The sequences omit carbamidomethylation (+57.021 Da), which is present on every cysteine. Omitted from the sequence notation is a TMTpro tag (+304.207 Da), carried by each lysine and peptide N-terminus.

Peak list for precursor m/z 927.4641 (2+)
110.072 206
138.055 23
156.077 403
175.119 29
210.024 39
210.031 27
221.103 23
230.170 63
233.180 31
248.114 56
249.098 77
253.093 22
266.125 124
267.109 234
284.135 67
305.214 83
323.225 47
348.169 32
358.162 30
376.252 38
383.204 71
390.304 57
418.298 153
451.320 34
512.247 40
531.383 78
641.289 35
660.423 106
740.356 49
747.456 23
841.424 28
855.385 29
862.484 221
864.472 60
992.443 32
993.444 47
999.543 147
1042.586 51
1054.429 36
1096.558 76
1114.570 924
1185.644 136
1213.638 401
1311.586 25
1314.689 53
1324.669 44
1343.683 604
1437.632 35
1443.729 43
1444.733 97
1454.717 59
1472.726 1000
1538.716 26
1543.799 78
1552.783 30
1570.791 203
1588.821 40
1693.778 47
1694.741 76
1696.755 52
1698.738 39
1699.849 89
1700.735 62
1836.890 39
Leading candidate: ILESDHDVEEVQH
Match confidence: confident, 99%
Modified residues: only the fixed ones; Formula: C73[13C]7H125N19[15N]2O29; Calculated monoisotopic mass: 1852.9128 Da; Error: +0.5 ppm; Backbone bonds with an ion: 12 of 12; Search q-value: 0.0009; Protein match: Fibrinogen alpha chain (FGA, A0A9F3QUU7); Residues: 451-463; Neutral mass: 1852.914 Da; Peptide ends: one end was not made by the enzyme; Order not fixed by the main ion series: none
Explained peaks: 110.072 (imm. H); 156.077 (y1); 253.093 (int. DH); 266.125 (y2-H2O); 267.109 (y2-NH3); 284.135 (y2); 305.214 (cleaved tag); 358.162 (int. VEE); 383.204 (y3); 390.304 (a1); 418.298 (b1); 512.247 (y4); 531.383 (b2); 641.289 (y5); 660.423 (b3); 740.356 (y6); 747.456 (b4); 855.385 (y7); 862.484 (b5); 992.443 (y8); 999.543 (b6); 1096.558 (b7-H2O); 1114.570 (b7); 1185.644 (a8); 1213.638 (b8); 1324.669 (b9-H2O); 1552.783 (b11-H2O); 1570.791 (b11)

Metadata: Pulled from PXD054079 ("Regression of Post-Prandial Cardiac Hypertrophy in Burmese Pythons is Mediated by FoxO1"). The sample was obtained from Python bivittatus. Conditions of this sample: material: heart ventricle tissue; mixed: pooled feeding timepoints (TMT multiplex). Protease used: trypsin. Source instrument: Q Exactive HF-X. The software merged each recognised isotope cluster into one peak at charge 1.